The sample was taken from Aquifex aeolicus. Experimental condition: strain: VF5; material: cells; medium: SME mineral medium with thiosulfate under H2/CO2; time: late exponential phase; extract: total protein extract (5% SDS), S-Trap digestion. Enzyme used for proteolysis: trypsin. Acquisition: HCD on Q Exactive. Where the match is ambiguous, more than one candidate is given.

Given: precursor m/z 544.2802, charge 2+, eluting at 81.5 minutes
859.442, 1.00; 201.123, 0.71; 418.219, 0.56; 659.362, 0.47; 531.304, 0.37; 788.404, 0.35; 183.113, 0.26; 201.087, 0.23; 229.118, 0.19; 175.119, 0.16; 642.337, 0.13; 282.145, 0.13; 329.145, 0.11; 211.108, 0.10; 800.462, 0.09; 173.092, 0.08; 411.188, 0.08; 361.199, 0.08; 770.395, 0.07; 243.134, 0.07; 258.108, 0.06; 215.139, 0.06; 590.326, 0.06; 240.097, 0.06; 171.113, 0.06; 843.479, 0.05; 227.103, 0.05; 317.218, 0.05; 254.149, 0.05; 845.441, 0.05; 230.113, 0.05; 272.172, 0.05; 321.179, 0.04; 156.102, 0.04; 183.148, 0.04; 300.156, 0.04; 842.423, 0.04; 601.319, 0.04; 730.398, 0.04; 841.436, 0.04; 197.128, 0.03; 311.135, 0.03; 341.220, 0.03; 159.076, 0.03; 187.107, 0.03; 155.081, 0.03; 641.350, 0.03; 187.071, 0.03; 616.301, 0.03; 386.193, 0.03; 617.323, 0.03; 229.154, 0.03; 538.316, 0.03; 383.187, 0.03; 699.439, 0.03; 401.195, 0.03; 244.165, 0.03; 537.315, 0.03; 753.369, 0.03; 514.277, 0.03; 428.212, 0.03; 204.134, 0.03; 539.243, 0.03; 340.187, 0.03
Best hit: EVAEQLGWR (99%)
Modifications: none | Elemental formula: C48H74N14O15 | Intensity explained: 77% | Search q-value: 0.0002 | Source protein: Threonine synthase (thrC1, O66864) | Position in protein: 218-226 | Specificity: one end was not made by the enzyme
Marked peaks: y1 175.119; y2 361.199; y3 418.219; y4 531.304; y5 659.362; y6 788.404; y7 859.442; b2 229.118; b3 300.156; y3-NH3 401.195; y4-NH3 514.277; y5-NH3 642.337; y6-H2O 770.395; y6-NH3++ 386.193; y7-H2O 841.436; y7-NH3 842.423; b2-H2O 211.108; b3-H2O 282.145; b4-H2O 411.188; b5-H2O 539.243; a2 201.123; int. VA 171.113; int. AE-CO 173.092; int. AE 201.087; int. EQ-CO 230.113; int. EQ-H2O 240.097; int. EQ 258.108; int. AEQ-H2O 311.135; int. AEQ 329.145; int. VAEQ 428.212